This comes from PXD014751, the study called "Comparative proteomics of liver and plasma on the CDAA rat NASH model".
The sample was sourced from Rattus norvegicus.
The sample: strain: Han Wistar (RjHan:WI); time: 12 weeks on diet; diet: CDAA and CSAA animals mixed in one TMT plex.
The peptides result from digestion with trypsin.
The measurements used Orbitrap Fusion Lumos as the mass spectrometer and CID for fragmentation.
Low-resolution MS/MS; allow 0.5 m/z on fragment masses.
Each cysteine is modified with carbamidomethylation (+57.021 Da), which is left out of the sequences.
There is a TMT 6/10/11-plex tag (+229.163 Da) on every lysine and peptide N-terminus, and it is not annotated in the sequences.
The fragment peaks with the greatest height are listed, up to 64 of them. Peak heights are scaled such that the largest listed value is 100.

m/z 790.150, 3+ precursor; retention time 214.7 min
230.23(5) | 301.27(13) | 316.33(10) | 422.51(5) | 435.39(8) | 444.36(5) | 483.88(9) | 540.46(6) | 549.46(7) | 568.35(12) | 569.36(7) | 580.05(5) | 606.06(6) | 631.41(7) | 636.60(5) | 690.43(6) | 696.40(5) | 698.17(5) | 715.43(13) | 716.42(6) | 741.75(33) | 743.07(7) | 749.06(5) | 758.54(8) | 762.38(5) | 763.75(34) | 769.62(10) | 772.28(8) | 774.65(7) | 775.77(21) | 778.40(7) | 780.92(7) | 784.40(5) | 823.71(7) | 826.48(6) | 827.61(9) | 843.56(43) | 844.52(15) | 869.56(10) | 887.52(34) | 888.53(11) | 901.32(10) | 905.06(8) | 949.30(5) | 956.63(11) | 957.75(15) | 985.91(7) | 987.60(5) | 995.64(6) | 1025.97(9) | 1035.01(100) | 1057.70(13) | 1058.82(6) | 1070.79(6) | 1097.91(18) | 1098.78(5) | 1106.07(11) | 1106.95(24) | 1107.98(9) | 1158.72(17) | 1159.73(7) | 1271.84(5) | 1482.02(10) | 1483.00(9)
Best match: APGLFATPLLTTLPDKVR
Est. probability: 0.99
Elemental formula: C105[13C]8H188N24[15N]2O28; Calculated monoisotopic mass: 2367.4295 Da; Cleavages seen: 12 of 17; Protein: 3-hydroxyacyl-CoA dehydrogenase type-2 (Hsd17b10, O70351); Taxon: Rattus norvegicus; Precursor neutral mass: 2367.428 Da; Termini: one end was not made by the enzyme
Peak labels:
230.23(5) none | 301.27(13) b1 | 316.33(10) y3^2 | 422.51(5) y5^2 | 435.39(8) none | 444.36(5) none | 483.88(9) none | 540.46(6) none | 549.46(7) b9^2 | 568.35(12) b4 | 569.36(7) none | 580.05(5) y8^2 | 606.06(6) b10^2 | 631.41(7) y3 | 636.60(5) y9^2 | 690.43(6) none | 696.40(5) none | 698.17(5) b12-H2O^2 | 715.43(13) b5 | 716.42(6) b5 M+1 | 741.75(33) y11^2 | 743.07(7) none | 749.06(5) none | 758.54(8) a6 | 762.38(5) none | 763.75(34) b13^2 | 769.62(10) none | 772.28(8) none | 774.65(7) none | 775.77(21) none | 778.40(7) none | 780.92(7) none | 784.40(5) p-H2O^3 | 823.71(7) none | 826.48(6) y5-NH3 | 827.61(9) y13^2 | 843.56(43) y5 | 844.52(15) y5 M+1 | 869.56(10) b7-H2O or b15^2 | 887.52(34) b7 | 888.53(11) b7 M+1 | 901.32(10) y14^2 | 905.06(8) none | 949.30(5) none | 956.63(11) y6 | 957.75(15) y15^2 | 985.91(7) none | 987.60(5) none | 995.64(6) none | 1025.97(9) none | 1035.01(100) y17^2 | 1057.70(13) y7 | 1058.82(6) y7 M+1 | 1070.79(6) none | 1097.91(18) b17^2 | 1098.78(5) none | 1106.07(11) none | 1106.95(24) none | 1107.98(9) none | 1158.72(17) y8 | 1159.73(7) y8 M+1 | 1271.84(5) y9 | 1482.02(10) y11 | 1483.00(9) y11 M+1